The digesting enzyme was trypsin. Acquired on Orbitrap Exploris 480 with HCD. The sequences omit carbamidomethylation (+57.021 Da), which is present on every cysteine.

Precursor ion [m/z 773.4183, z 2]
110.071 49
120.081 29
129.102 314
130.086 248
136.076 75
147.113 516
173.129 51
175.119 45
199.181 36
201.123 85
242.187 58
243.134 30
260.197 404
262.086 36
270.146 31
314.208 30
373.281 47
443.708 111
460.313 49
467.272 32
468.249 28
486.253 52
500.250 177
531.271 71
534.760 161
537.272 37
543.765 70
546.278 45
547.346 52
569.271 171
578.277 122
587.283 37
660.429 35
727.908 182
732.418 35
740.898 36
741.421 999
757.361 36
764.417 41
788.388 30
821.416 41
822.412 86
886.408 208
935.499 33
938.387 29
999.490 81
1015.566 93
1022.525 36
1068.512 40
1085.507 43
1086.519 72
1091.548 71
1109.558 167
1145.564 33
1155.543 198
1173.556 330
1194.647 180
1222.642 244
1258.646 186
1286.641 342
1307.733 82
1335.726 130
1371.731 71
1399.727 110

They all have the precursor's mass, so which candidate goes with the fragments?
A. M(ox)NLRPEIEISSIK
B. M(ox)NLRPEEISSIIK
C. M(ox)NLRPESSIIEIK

Final answer: B, M(ox)NLRPEEISSIIK. Match counts for b and y ions: 11 for A, 20 for B and 8 for C.

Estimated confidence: very strong, 99%
Assigned peaks:
147.113,y1
260.197,y2
373.281,y3
460.313,y4
547.346,y5
660.429,y6
1015.566,y9
262.086,b2
531.271,b4
757.361,b6
886.408,b7
443.708,b7²⁺
999.490,b8
500.250,b8²⁺
1086.519,b9
543.765,b9²⁺
1173.556,b10
587.283,b10²⁺
1286.641,b11
1399.727,b12
129.102,y1-H2O
130.086,y1-NH3
242.187,y2-H2O
467.272,b4-CH4SO
822.412,b7-CH4SO
935.499,b8-CH4SO
1022.525,b9-CH4SO
1068.512,b9-H2O
534.760,b9-H2O²⁺
1109.558,b10-CH4SO
1155.543,b10-H2O
578.277,b10-H2O²⁺
1222.642,b11-CH4SO
1335.726,b12-CH4SO
1145.564,a10
1258.646,a11
1371.731,a12
741.421,precursor-CH4SO²⁺
764.417,precursor-H2O²⁺
173.129,IS-CO internal
201.123,IS internal
243.134,EI internal
314.208,SII internal